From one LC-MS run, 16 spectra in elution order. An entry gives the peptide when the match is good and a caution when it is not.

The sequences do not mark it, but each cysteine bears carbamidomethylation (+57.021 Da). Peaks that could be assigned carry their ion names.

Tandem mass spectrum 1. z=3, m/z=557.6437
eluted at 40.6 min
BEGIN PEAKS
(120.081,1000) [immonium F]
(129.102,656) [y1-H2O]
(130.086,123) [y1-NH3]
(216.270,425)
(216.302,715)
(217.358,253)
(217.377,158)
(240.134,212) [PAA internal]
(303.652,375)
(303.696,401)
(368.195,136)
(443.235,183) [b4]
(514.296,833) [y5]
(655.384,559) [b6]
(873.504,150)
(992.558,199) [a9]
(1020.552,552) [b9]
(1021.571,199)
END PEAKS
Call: TRNAIVFAFHPAAQK
Est. probability: 90%
Other candidates: none found
PTMs: none | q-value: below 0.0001 | Source protein: Aldehyde-alcohol dehydrogenase (adhE, A0AAX1K2M4) | Measured neutral mass: 1669.909 Da

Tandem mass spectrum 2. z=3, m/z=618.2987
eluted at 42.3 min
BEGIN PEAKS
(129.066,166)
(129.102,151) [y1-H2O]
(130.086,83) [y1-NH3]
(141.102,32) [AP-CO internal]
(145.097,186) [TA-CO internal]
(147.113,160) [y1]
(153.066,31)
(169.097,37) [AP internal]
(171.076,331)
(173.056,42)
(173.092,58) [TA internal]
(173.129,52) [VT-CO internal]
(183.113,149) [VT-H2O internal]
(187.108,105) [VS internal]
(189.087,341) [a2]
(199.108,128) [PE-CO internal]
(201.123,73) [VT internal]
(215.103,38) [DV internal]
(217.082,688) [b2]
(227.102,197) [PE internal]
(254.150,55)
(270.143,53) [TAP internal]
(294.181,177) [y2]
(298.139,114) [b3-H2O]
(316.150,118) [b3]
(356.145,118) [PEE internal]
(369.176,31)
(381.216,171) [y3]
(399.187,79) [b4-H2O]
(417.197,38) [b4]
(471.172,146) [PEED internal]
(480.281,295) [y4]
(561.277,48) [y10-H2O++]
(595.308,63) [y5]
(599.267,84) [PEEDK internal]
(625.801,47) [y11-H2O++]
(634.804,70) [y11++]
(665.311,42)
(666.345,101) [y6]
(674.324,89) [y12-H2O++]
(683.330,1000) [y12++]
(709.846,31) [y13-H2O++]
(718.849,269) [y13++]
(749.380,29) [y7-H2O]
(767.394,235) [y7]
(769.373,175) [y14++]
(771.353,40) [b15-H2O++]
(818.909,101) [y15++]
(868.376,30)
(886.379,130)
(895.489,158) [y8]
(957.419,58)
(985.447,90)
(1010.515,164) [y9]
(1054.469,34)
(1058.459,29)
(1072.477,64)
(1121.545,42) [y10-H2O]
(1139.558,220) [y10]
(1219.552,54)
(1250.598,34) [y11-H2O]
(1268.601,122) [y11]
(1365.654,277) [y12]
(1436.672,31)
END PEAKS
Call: TDVTAPEEDKTADVSFK
Est. probability: 99%
Other candidates: none found
PTMs: none | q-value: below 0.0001 | Source protein: Putative ptsG protein (Q9ZAT4) | Measured neutral mass: 1851.874 Da

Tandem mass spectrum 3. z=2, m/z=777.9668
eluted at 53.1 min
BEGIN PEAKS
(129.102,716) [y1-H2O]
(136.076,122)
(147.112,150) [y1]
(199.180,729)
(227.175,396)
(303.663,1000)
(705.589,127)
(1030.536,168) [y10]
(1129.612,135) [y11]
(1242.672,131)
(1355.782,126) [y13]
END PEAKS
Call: KALIVAANQDALSLK
Est. probability: 90%
Other candidates: none found
PTMs: none | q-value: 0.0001 | Source protein: Methionyl-tRNA formyltransferase (fmt, Q8DVK4) | Measured neutral mass: 1553.919 Da

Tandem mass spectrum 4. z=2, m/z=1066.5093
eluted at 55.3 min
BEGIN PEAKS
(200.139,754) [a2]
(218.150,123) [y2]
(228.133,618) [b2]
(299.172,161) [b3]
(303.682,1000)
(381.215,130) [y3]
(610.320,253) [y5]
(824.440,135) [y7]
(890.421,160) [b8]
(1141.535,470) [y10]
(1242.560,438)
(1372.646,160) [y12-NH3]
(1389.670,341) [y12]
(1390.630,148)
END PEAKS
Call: NIANSDKFTSDDTITQYAK
Est. probability: 99%
Other candidates: none found
PTMs: none | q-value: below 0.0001 | Source protein: Alpha-1,4 glucan phosphorylase (IGS65_001035, A0AAX1K3M9) | Measured neutral mass: 2131.004 Da

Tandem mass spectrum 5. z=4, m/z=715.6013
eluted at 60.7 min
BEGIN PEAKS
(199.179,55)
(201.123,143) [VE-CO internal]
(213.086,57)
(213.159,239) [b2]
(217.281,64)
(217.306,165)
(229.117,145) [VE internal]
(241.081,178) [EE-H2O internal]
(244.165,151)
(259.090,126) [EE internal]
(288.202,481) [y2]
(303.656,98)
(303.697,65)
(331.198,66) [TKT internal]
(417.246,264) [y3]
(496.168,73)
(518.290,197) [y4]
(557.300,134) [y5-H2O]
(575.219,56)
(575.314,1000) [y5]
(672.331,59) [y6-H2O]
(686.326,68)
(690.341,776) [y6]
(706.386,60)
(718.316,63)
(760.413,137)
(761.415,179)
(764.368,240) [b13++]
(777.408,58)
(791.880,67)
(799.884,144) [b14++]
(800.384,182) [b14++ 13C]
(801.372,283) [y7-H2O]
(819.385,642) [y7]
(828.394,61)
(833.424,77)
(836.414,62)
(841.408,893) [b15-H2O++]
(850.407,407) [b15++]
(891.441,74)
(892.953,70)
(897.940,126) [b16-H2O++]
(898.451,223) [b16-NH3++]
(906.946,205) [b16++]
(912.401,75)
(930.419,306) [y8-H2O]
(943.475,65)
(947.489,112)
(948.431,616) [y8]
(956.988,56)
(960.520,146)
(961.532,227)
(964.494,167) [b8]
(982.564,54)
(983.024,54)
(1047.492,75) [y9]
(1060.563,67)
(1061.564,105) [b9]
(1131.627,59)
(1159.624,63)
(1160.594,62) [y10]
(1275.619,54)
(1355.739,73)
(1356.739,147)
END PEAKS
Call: VLEETKTYPVDHDATIVEEDGTEIR
Est. probability: 99%
Other candidates: none found
PTMs: none | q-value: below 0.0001 | Source protein: Eep protein-like protein (SMU_1784c, Q8DSJ8) | Measured neutral mass: 2858.376 Da

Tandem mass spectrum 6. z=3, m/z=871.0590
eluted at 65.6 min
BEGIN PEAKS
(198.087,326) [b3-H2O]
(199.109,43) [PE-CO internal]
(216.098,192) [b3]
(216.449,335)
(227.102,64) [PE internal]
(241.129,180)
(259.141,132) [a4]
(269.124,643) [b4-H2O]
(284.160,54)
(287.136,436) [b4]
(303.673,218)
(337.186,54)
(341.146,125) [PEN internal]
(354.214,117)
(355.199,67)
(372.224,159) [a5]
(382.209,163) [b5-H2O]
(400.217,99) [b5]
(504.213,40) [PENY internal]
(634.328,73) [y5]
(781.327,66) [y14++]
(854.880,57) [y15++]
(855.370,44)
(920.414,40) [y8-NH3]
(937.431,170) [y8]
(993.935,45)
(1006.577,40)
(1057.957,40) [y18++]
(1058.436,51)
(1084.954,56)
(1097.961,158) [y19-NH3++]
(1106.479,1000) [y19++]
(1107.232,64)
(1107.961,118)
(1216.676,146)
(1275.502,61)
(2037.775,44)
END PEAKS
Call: GGTAIPENYFTTGYSDTSDTSRDR
Est. probability: 90%
Other candidates: none found
PTMs: none | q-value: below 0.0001 | Measured neutral mass: 2610.155 Da

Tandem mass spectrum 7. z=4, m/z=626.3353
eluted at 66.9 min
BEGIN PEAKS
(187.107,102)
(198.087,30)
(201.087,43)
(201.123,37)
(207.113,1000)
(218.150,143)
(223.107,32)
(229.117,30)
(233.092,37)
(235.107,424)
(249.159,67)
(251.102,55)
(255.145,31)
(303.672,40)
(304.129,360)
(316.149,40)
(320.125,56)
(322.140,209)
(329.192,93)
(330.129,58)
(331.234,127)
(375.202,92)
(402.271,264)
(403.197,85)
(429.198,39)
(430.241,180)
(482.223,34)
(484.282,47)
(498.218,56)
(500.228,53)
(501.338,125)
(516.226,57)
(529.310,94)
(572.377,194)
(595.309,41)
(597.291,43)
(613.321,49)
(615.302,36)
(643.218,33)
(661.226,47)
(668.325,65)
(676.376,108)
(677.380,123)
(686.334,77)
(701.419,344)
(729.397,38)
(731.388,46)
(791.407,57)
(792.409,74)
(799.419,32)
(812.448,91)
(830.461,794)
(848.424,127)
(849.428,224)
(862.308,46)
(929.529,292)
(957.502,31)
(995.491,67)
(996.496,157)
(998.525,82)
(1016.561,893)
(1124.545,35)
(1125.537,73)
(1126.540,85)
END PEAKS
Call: unidentified
Measured neutral mass: 2501.312 Da
Part of the spectrum fits: AYSVEEAVALAK, charge 2, m/z 625.83; its peaks: 218.150 [y2], 235.107 [b2], 322.140 [b3], 331.234 [y3], 402.271 [y4], 501.338 [y5], 572.377 [y6], 701.419 [y7], 830.461 [y8], 929.529 [y9], 1016.561 [y10]

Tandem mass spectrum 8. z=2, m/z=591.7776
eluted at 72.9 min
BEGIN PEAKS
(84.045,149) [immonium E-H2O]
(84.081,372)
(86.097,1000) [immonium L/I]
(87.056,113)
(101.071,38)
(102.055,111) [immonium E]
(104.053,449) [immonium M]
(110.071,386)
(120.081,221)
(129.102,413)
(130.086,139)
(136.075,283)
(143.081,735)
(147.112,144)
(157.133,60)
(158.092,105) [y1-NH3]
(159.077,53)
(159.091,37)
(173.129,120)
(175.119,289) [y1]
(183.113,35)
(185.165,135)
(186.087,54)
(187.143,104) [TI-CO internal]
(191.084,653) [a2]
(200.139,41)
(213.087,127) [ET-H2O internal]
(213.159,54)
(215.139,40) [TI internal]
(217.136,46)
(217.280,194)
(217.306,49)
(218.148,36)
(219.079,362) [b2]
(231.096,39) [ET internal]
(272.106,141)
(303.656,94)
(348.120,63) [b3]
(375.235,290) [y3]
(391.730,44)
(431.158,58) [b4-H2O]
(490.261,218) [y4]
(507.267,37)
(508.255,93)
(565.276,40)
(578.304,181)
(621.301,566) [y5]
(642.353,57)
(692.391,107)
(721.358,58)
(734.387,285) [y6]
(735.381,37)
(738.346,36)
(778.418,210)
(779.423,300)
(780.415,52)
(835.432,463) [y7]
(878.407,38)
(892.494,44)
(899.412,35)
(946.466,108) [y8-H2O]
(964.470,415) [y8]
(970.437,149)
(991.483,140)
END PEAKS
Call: SMETIMDSIR
Est. probability: 99%
Other candidates: none found
PTMs: none | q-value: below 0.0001 | Source protein: Glucan 1,6-alpha-glucosidase (dexB, Q99040) | Measured neutral mass: 1181.541 Da

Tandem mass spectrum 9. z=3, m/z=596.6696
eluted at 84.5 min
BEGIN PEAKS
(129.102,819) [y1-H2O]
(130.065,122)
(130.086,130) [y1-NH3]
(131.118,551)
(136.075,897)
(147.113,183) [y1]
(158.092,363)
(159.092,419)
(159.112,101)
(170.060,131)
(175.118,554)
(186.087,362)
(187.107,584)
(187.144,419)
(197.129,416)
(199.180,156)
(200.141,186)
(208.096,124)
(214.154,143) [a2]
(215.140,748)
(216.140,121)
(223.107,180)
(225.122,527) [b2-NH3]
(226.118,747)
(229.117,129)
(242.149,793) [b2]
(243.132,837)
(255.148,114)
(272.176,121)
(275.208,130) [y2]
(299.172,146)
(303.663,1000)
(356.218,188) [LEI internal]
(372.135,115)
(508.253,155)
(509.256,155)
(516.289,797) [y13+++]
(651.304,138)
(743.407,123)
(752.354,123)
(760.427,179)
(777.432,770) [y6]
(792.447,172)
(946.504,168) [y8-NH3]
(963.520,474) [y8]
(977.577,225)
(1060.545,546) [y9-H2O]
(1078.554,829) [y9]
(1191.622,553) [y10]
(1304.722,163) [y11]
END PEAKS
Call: IQLEILDSVCQTIKK
Est. probability: 99%
Other candidates: none found
PTMs: only the fixed ones | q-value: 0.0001 | Source protein: 16S rRNA (cytosine(967)-C(5))-methyltransferase (rsmB, A0AAX1K0Y0) | Measured neutral mass: 1786.987 Da

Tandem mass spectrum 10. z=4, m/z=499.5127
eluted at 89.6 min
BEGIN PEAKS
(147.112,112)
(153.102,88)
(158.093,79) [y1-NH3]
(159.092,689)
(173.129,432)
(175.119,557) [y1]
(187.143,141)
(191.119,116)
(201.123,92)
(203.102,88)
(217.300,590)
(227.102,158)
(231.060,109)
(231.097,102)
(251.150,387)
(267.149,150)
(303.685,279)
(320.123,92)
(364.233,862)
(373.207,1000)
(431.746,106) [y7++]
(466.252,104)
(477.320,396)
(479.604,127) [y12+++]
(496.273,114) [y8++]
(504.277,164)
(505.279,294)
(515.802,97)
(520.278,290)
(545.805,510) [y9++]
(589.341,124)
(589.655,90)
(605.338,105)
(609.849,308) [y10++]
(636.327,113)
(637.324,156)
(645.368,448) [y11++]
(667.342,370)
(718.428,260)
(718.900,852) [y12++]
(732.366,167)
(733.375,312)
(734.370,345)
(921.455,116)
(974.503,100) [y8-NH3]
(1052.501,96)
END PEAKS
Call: GGDDTLFAKVEGVVRFER
Est. probability: 90%
Other candidates: none found
PTMs: none | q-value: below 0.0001 | Source protein: Large ribosomal subunit protein bL27 (rpmA, Q8DUQ4) | Measured neutral mass: 1994.022 Da
Likely interfering peptide: LHLIPSGIFFPEK, charge 3, m/z 499.95; its peaks: 147.112 [y1], 251.150 [b2], 364.233 [b3], 373.207 [y3], 477.320 [b4], 520.278 [y4], 667.342 [y5], 718.428 [b7]

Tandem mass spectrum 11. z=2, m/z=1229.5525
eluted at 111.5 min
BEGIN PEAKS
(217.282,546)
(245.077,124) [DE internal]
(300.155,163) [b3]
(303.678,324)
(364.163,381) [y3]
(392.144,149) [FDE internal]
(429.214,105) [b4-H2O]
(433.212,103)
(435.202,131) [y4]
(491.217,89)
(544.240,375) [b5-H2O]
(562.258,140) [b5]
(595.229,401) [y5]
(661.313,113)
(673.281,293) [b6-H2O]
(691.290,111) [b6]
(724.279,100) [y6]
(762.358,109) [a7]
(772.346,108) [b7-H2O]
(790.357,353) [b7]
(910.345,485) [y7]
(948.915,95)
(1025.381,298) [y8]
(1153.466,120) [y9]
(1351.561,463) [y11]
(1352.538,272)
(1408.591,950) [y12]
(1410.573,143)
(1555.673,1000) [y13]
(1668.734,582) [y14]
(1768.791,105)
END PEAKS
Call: EGLFDEVIFGPTKDWECACGK
Est. probability: 99%
Other candidates: none found
PTMs: only the fixed ones | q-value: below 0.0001 | Source protein: DNA-directed RNA polymerase subunit beta' (rpoC, Q8DS47) | Measured neutral mass: 2457.090 Da

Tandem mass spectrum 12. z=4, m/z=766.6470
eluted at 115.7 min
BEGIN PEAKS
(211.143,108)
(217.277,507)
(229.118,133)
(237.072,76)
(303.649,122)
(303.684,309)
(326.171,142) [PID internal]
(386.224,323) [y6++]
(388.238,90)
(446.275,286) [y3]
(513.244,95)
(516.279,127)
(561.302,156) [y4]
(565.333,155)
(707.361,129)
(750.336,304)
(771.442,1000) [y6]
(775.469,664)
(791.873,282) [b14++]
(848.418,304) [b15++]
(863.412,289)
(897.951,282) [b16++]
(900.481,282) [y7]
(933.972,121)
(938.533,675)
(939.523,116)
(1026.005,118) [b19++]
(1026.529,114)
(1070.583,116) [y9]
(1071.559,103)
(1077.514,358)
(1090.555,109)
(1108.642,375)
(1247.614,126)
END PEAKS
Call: GFFGSKPFSQTNHFLVAQGLEPIDWLK
Est. probability: 90%
Other candidates: none found
PTMs: none | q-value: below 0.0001 | Source protein: Uracil-DNA glycosylase (ung, Q8DTV8) | Measured neutral mass: 3062.559 Da

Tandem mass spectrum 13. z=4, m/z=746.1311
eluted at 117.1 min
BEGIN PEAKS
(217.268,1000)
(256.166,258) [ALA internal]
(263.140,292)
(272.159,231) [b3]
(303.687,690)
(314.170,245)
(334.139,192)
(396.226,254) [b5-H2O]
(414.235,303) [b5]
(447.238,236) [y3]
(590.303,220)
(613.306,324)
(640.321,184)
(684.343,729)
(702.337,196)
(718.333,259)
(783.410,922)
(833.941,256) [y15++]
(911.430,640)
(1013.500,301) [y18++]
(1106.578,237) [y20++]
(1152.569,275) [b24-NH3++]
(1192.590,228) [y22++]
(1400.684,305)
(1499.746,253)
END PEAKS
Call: SALAAIADGSVDMIVGTHALIQEGVDYHK
Est. probability: 90%
Other candidates: none found
PTMs: none | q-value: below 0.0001 | Source protein: ATP-dependent DNA helicase RecG (recG, A0AAX1K265) | Measured neutral mass: 2980.495 Da

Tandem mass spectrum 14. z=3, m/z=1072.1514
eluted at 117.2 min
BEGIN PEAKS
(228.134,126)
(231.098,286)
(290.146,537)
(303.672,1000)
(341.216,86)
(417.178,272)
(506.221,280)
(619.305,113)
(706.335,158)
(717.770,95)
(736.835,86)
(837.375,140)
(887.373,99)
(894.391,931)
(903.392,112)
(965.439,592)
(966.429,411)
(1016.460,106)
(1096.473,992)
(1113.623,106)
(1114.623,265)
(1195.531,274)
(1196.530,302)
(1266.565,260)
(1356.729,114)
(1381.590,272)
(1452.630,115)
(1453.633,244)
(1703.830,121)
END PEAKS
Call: no peptide assigned
Measured neutral mass: 3213.432 Da
Part of the spectrum fits: TENPGFDAALNTVQSSQADAVMAGMSITDDR, charge 3, m/z 1071.49; its peaks: 231.098 [b2], 290.146 [y2], 506.221 [y4], 619.305 [y5], 706.335 [y6], 837.375 [y7], 965.439 [y9], 1096.473 [y10]

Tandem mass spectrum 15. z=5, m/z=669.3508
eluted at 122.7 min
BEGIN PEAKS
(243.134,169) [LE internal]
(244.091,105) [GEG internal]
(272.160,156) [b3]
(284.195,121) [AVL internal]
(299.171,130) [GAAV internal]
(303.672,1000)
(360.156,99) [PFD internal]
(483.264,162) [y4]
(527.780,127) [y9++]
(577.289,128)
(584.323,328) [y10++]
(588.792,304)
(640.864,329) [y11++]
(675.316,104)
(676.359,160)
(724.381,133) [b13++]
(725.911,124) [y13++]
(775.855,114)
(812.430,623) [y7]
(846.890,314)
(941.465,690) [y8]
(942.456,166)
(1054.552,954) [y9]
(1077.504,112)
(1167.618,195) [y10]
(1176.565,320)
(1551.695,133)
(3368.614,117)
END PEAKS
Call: SAIPFDKDRNGFVMGEGAAVLILESLEHAQK
Est. probability: 90%
Other candidates: none found
PTMs: none | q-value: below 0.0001 | Source protein: 3-oxoacyl-[acyl-carrier-protein] synthase 2 (fabF, A0AAX1K2D4) | Measured neutral mass: 3341.718 Da

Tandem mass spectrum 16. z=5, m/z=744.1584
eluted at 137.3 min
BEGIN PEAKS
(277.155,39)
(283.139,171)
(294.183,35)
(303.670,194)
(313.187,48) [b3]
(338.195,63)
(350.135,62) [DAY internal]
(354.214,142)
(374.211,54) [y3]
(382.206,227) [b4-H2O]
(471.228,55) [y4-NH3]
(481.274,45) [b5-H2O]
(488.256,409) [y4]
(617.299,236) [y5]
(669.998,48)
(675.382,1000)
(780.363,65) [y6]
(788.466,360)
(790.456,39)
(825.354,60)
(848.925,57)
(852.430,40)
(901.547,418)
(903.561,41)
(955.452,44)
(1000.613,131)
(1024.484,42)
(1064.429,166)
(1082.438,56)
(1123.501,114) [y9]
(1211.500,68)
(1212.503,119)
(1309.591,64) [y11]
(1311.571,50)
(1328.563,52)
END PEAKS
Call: ALQSVATFDAYIYEKLEQEAHSVLDDYENQAR
Est. probability: 60%
Other candidates: none found
Measured neutral mass: 3715.756 Da

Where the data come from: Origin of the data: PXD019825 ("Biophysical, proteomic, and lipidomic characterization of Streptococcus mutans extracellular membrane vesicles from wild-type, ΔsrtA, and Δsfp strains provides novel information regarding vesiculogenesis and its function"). This one is from Streptococcus mutans serotype C. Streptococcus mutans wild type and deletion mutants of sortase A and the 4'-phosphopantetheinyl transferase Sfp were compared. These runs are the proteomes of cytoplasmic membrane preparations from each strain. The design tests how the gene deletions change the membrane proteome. Recorded for this sample: material: cytoplasmic membrane; medium: Terleckyj defined medium; genotype: wild type. Digestion was done with trypsin. MS instrument: Q Exactive HF.